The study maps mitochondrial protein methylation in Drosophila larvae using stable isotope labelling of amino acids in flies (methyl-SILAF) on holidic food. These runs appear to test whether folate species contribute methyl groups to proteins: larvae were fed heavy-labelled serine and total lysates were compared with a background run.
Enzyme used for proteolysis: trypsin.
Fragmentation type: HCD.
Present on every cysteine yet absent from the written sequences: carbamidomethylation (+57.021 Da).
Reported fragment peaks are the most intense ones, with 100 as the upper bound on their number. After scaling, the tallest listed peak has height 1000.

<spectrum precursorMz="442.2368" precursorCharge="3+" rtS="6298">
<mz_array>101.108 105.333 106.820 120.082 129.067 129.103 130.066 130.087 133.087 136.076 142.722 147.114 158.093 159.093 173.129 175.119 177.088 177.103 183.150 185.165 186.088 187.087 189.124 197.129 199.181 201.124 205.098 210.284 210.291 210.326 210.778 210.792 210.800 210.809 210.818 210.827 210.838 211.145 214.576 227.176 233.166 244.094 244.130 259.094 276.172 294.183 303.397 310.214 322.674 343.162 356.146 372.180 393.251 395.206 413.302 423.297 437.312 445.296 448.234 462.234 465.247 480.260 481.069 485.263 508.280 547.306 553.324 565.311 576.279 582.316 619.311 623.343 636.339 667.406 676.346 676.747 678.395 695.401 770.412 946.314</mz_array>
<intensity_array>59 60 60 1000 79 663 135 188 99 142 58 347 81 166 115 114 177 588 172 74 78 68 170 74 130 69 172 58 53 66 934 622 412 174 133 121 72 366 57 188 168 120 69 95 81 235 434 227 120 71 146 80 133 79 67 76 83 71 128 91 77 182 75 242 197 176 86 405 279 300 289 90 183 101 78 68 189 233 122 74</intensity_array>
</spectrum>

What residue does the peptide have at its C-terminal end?
K = lysine.

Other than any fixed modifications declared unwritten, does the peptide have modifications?
No modification to report.

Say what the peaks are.
147.11 y1 +K, 294.18 y2 +F, 393.25 y3 +V, 197.13 y3²⁺, 508.28 y4 +D, 636.34 y5 +Q, 205.10 b2 +GF, 576.28 b5 +KDQ, 129.10 y1-H2O, 130.09 y1-NH3, 276.17 y2-H2O, 619.31 y5-NH3, 187.09 b2-H2O, 158.09 b3-H2O²⁺, 177.10 a2, 343.16 QDV internal, 101.11 immonium K, 120.08 immonium F

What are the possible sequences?
GFKDQIQDVFK
Match confidence: confident

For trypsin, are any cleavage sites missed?
1, after K3.

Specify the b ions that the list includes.
b2 and b5.

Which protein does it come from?
Eukaryotic initiation factor 4A (eIF4A, Q02748), residues 188 to 198; number of other genes with the same peptide: 1.

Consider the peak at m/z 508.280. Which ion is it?
That's y4 at m/z 508.280, in other words the last 4 residues (DVFK), charge 1+.